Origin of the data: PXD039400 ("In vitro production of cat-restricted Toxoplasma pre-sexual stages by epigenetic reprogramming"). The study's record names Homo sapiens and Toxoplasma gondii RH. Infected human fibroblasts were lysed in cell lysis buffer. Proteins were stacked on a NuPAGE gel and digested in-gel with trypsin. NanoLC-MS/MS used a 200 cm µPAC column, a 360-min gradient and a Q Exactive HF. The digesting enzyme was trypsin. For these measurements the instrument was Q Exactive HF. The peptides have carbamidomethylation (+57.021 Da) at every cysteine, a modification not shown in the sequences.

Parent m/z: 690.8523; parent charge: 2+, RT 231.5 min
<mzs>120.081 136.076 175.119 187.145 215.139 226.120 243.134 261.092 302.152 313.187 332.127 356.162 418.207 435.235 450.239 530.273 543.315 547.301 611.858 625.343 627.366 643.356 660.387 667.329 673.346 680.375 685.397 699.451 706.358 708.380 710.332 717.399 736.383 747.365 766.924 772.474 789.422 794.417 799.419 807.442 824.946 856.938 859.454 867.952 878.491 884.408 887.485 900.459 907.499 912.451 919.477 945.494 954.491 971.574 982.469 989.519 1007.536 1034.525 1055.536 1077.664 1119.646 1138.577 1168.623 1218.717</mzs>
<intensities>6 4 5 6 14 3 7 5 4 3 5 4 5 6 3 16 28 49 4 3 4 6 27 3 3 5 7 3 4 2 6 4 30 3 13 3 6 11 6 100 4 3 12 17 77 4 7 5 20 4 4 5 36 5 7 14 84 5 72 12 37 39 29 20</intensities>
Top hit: ELMEAFLPQFR
Conf.: confident, 99%
Theoretical neutral mass: 1379.6908 Da; Matched intensity: 38%; Cleavages seen: 6 of 10; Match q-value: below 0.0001; Source protein: Protease inhibitor PI1 (BN1205_007100, B6KTY7); Residues: 108-118; Taxon: Toxoplasma gondii; Neutral mass: 1379.690 Da; Stretches of unproven order: E1-L2, A5-F6, P8-F10
Ion assignments: imm F at 120.081, y1 at 175.119, a2 at 215.139, int. PQ at 226.120, b2 at 243.134, int. ME at 261.092, int. MEA at 332.127, b3-H2O at 356.162, y4-NH3 at 530.273, y4 at 547.301, y5-NH3 at 643.356, y5 at 660.387, y7 at 878.491, y8-H2O at 989.519, y8 at 1007.536, y9 at 1138.577
Probably co-isolated: GCATFLAQVIVLNHPGEIK/3 at m/z 689.71, with y5 at 543.315, y6 at 680.375, y7 at 794.417, y8 at 907.499, y11 at 1218.717